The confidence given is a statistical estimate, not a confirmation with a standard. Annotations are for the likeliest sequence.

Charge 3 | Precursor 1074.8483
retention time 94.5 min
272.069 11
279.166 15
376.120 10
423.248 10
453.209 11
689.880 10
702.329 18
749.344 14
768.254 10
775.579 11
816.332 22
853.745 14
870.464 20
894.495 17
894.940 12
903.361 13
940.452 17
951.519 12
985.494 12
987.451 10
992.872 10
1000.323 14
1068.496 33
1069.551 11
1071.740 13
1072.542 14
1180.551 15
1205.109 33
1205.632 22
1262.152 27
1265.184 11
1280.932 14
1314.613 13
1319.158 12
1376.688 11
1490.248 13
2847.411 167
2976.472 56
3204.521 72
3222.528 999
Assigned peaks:
2847.41: y25
3222.53: precursor
Peptide matches:
  SC[Carbamidomethyl]QPNDISC[Carbamidomethyl]M[Oxidation]LNPILSFSHTAISLPTFR	possible
Precursor neutral mass: 3221.523 Da

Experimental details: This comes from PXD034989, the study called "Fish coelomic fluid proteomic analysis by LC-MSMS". Protein cleavage by trypsin. The instrument used was timsTOF Pro.